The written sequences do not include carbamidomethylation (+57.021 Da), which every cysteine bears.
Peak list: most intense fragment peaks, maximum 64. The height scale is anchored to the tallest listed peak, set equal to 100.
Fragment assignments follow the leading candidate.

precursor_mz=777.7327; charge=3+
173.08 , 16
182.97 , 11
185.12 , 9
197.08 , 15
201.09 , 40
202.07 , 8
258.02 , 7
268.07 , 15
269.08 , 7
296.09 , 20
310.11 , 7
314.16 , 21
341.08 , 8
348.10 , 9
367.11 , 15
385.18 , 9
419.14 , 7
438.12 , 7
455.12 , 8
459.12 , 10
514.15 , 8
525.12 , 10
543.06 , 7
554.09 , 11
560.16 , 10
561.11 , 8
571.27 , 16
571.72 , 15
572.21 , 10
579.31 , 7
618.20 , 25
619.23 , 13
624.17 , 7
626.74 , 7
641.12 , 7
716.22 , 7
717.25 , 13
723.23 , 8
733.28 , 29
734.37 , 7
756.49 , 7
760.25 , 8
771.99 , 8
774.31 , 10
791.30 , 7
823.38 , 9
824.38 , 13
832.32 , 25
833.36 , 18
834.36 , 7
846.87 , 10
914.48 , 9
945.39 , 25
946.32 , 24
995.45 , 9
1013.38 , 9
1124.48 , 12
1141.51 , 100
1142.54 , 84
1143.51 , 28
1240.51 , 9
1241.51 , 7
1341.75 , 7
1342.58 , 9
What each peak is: 173.08 a_2, 182.97 b_2-H2O, 201.09 b_2, 296.09 b_3-H2O, 314.16 b_3, 385.18 b_4, 514.15 b_5-H2O, 571.27 y_11++, 618.20 y_6, 733.28 y_7 or b_7, 771.99 precursor-H2O+++, 832.32 y_8, 945.39 y_9, 1124.48 y_11-NH3, 1141.51 y_11, 1142.54 y_11 isotope, 1240.51 y_12, 1241.51 y_12 isotope, 1341.75 y_13
Rank 1: EAIAFSNQETVPVIVDGNKGDK
Match confidence: very strong
PTMs: none | Molecular formula: C101H163N27O36 | Theoretical neutral mass: 2330.1754 Da | Intensity explained: 51% | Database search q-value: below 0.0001 | From protein: Glutathione S-transferase-like (Tery_4017, Q10XI9) | Location: 46-67

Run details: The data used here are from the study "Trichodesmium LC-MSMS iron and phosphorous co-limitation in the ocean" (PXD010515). Source organism: Trichodesmium erythraeum IMS101. The sample: strain: IMS101. The proteins were cleaved with trypsin. Instrument | Orbitrap Fusion. The fragment scans are low resolution (about ±0.5 m/z).